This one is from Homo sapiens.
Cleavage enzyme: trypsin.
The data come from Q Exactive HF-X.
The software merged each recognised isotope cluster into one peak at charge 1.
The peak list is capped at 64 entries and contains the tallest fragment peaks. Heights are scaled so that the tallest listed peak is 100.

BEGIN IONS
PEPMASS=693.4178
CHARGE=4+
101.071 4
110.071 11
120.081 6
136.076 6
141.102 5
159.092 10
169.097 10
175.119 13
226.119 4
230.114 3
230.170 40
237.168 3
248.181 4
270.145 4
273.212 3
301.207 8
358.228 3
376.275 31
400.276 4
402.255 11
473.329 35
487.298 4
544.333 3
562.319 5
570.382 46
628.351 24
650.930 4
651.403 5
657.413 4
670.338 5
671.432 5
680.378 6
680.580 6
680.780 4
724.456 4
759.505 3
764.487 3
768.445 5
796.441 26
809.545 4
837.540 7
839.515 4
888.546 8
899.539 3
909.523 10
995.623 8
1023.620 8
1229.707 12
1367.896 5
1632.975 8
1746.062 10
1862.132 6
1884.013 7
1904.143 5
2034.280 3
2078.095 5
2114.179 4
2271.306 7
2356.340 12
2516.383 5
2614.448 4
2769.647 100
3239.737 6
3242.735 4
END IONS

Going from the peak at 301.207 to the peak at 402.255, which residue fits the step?
Delta = 101.048; match: threonine (T) (residue mass 101.048).

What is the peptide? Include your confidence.
[TMT6plex]-ATPEPAIPPK[TMT6plex]ATLWPATPPK[TMT6plex]
Match confidence: 99%

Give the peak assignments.
159.092 W immonium | 230.170 tag ion | 237.168 y2²⁺ | 270.145 internal PAT | 273.212 a1 | 301.207 b1 | 376.275 y1 | 402.255 b2 | 473.329 y2 | 570.382 y3 | 628.351 b4 | 671.432 y4 | 724.456 y5-H2O | 768.445 a6 | 796.441 b6 | 837.540 internal PPK[TMT6plex]ATL | 839.515 y6 | 909.523 b7 | 1632.975 b12 | 1746.062 b13 | 1862.132 y13

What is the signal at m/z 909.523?
The ion b7 accounts for m/z 909.523: the first 7 residues (ATPEPAI), charge 1+.

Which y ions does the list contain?
y1, y2, y3, y4, y6 and y13.

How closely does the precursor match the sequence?
With a calculated m/z of 693.4173, the error comes to +0.7 ppm.